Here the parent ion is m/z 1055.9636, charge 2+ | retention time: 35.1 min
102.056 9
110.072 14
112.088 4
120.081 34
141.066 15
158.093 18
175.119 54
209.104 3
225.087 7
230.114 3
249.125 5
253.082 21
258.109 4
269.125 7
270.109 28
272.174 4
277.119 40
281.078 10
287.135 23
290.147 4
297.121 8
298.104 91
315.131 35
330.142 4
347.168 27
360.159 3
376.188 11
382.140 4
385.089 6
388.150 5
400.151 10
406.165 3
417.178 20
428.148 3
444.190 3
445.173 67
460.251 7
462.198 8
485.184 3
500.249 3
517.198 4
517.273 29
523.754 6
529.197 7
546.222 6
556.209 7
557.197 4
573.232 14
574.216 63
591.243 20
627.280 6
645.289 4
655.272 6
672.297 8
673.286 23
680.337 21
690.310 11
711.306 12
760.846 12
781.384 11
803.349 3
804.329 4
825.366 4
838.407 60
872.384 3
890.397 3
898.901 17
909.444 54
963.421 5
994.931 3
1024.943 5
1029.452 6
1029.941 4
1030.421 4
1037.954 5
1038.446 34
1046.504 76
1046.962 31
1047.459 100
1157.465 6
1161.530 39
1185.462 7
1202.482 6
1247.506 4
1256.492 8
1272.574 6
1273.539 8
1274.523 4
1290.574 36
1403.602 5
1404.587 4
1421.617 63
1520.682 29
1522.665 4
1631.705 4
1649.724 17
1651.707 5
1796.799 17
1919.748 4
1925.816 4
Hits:
1. QE[Carbamidomethyl]FEVMEDHAGTYGLGDR	0.35
2. something unlisted	0.65
Peak annotations: 1047.459: precursor-NH3²⁺, 298.104: b2-NH3, 1046.504: y10, 445.173: b3-NH3, 1421.617: y13, 574.216: b4-NH3, 838.407: y8, 175.119: y1, 909.444: y9, 277.119: internal FE, 1161.530: y11, 1290.574: y12, 315.131: b2, 120.081: Imm-F, 1046.962: precursor-H2O²⁺, 517.273: y5, 1520.682: y14, 347.168: y3, 287.135: a2, 673.286: b5-NH3, 680.337: y6, 591.243: b4, 158.093: y1-NH3, 898.901: y16²⁺, 1796.799: y16, 1649.724: y15, 573.232: b4-H2O, 110.072: Imm-H, 711.306: y13²⁺, 760.846: y14²⁺, 376.188: internal FEV, 690.310: b5, 781.384: y7, 102.056: Imm-E, 297.121: b2-H2O, 462.198: b3, 672.297: b5-H2O, 1256.492: b10-NH3, 460.251: y4, 1185.462: b9-NH3, 1272.574: y12-H2O, 1202.482: b9, 523.754: y10²⁺, 1403.602: y13-H2O, 249.125: internal FE-CO, 330.142: y3-NH3, 1404.587: y13-NH3, 290.147: y2, 825.366: y15²⁺, 112.088: Imm-R-NH3, 804.329: b6-NH3, 1631.705: y15-H2O, 444.190: b3-H2O, 209.104: internal HA, 230.114: internal AGT, 803.349: b6-H2O, 360.159: internal EVM, 500.249: y5-NH3

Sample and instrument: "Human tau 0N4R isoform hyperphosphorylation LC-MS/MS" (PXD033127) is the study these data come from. Sample source (organism): Homo sapiens. Recorded for this sample: material: recombinant tau 0N4R protein; genotype: wild type tau; treatment: PKA then GSK-3beta phosphorylation. Proteolysis: trypsin. The instrument in this experiment was Q Exactive.